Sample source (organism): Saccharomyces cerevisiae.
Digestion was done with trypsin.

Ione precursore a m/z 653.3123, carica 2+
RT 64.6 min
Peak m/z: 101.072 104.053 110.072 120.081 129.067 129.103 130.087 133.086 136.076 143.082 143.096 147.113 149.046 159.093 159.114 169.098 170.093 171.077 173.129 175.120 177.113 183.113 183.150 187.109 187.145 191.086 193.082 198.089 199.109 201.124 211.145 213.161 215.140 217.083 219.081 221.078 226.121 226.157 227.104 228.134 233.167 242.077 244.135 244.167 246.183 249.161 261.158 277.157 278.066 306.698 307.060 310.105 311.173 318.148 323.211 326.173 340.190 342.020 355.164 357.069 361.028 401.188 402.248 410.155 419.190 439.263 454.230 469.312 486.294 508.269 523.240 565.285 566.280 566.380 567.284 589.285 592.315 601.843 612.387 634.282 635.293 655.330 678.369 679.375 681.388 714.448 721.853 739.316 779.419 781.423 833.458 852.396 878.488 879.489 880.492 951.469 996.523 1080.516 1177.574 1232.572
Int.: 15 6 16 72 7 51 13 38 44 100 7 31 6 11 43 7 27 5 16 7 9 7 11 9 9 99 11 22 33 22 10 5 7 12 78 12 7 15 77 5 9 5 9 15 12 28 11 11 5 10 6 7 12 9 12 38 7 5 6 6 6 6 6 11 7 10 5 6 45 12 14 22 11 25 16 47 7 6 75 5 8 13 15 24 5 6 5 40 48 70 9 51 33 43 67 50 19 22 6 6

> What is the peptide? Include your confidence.
GAPEVISEIC(+45.99)NK, probability 0.99

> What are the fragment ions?
a2 101.072; b2 129.067; y1-H2O 129.103; y1-NH3 130.087; y1 147.113; b3 226.121; y2 261.158; b4 355.164; y3 410.155; b5 454.230; y4 523.240; y10++ 589.285; y6 739.316; y7 852.396; y8 951.469; y9 1080.516; y10 1177.574

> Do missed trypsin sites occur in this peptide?
No missed cleavages.